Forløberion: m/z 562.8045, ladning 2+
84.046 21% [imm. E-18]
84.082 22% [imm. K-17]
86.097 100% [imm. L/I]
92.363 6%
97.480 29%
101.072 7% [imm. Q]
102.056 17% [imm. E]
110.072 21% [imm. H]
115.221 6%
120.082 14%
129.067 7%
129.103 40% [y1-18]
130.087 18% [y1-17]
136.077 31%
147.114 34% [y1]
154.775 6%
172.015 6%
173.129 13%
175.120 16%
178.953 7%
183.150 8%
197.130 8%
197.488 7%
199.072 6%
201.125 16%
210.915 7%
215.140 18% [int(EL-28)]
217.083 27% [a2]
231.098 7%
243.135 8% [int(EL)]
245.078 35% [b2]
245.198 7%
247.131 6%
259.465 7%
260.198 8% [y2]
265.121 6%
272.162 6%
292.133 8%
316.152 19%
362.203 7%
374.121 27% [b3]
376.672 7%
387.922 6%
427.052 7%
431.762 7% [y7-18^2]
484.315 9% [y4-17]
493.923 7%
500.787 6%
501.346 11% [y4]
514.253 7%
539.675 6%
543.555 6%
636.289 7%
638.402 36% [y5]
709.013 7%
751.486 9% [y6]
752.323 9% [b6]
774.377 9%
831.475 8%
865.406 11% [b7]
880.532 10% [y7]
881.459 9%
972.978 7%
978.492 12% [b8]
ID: DEELHQLLK
Assignment confidence: near certain, 99%
Chemical formula: C49H81N13O17 | Theoretical neutral mass: 1123.5873 Da | Error: +6.3 ppm | Explained intensity: 59% | Measured neutral mass: 1123.594 Da | Termini: one end was not made by the enzyme

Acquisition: Conditions of this sample: organism: Montipora capitata; material: skeletal matrix; treatment: non-bleached. Proteins were cut into peptides with trypsin. MS/MS on Q Exactive, fragmentation by HCD.